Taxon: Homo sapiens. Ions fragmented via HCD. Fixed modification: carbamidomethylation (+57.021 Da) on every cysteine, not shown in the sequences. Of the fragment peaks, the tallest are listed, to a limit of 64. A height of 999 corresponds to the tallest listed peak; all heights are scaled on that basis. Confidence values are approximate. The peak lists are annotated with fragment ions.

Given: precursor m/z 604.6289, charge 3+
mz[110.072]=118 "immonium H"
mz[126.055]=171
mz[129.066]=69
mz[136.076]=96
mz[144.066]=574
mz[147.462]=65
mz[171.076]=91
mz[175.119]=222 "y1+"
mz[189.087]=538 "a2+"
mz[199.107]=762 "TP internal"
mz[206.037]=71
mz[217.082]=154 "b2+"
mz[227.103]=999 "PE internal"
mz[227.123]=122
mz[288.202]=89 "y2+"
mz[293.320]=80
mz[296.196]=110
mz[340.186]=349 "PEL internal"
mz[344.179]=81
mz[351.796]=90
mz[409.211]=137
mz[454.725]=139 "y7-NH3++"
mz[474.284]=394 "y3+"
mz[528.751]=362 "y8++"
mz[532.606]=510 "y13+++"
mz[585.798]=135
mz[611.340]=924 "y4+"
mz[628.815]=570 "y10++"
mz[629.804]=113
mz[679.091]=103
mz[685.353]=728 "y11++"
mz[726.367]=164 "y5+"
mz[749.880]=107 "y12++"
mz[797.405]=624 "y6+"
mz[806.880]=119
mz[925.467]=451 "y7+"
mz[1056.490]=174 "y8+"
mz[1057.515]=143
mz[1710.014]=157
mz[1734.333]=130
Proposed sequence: DTPELSLMQADHWLR 99%
Modifications: none | Molecular formula: C79H122N22O25S | Calculated monoisotopic mass: 1810.8672 Da | Precursor mass error: -1.3 ppm | Share of listed intensity explained: 76% | Cleavages seen: 12 of 14 | Protein match: Thiamine-triphosphatase (THTPA, Q9BU02) | Protein positions: 41-55 | Residues the ladder does not order: D1-T2, S6-L7